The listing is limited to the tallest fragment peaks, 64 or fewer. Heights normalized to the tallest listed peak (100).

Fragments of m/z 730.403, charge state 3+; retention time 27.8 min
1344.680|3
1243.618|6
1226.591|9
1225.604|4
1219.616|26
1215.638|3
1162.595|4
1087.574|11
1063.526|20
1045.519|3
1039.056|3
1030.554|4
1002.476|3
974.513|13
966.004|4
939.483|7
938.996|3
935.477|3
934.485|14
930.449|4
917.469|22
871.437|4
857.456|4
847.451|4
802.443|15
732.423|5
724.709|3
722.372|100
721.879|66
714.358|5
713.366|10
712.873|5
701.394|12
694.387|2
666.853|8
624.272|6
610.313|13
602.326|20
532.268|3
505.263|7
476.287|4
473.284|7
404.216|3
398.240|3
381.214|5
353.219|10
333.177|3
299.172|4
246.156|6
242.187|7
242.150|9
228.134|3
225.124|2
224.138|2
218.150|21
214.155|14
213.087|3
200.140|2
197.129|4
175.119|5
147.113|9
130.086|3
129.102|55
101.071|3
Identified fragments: 917.469 [y8], 602.326 [y5], 802.443 [y7], 974.513 [y17(2+)], 701.394 [y6], 1087.574 [y10], 473.284 [y4], 242.187 [b2], 175.119 [y1], 299.172 [int QGL], 966.004 [y17-NH3(2+)], 857.456 [y15(2+)], 476.287 [b4], 1030.554 [y9], 101.071 [imm Q], 938.996 [y16(2+)], 1215.638 [y11], 1344.680 [y12], 694.387 [b12(2+)]
First choice: LKAYKLQEQGLDTVEANLR
Assignment confidence: 99%
Also possible: none
Formula: C96H161N27O31 | Calculated mass: 2188.1852 Da | Bonds covered: 13 of 18 | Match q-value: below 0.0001 | Residues whose order the peaks leave open: L1-K2, K5-Q7, A16-L18

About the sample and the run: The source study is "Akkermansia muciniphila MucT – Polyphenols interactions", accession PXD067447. Species of origin: Akkermansia muciniphila ATCC BAA-835. Sample conditions: strain: MucT (ATCC BAA-835); material: cells; medium: basal medium; treatment: vehicle control; time: 12 h. The proteins had been digested by trypsin. Fragment spectra were generated by HCD and measured on Orbitrap Exploris 480.